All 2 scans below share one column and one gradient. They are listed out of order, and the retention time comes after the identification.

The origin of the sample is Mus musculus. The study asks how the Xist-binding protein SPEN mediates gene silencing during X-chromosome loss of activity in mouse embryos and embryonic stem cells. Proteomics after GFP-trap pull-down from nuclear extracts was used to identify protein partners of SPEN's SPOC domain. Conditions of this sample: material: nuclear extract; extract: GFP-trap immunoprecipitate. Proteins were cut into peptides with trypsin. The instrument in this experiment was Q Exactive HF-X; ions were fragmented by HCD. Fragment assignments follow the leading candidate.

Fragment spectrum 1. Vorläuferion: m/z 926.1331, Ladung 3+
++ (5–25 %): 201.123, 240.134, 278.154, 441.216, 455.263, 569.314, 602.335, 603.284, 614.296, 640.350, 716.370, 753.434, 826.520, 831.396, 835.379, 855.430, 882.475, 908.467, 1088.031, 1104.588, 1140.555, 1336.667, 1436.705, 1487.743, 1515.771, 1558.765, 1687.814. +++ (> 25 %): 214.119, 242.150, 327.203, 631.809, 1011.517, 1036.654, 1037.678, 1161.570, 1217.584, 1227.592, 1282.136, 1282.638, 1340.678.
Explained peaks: 278.15: y2+; 441.22: y3+; 569.31: y4+; 640.35: y5+; 753.43: y6+; 882.48: y7+; 1011.52: y8+; 1140.56: y9+; 1227.59: y10+; 614.30: y10++; 1340.68: y11+; 1487.74: y12+; 1687.81: y14+; 908.47: y15++; 1088.03: y18++; 1161.57: y19++; 1282.14: y21++; 214.12: b2+; 327.20: b3+; 455.26: b4+; 602.34: b5+; 1436.71: b12+; 201.12: int(IS); 242.15: int(LQ); 1282.64: y21++ 13C
First choice: NVLQFTEEKEAFISEEEIAKYMK (secure, 99%)
Eluted at 76.7 min

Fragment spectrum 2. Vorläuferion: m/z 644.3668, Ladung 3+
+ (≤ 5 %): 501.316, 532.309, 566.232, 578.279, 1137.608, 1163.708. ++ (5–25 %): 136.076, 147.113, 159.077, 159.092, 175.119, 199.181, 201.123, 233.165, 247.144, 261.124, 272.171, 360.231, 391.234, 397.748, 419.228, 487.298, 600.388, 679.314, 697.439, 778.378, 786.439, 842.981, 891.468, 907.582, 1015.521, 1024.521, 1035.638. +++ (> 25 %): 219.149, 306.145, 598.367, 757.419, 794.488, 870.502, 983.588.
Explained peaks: 175.12: y1+; 487.30: y4+; 600.39: y5+; 697.44: y6+; 794.49: y7+; 397.75: y7++; 907.58: y8+; 1035.64: y9+; 1163.71: y10+; 786.44: y14++; 842.98: y15++; 247.14: b2+; 360.23: b3+; 1024.52: b9+; 1137.61: b10+; 219.15: a2+
First choice: FVLVGDHQQLPPLVVNR (secure, 99%)
Eluted at 68.2 min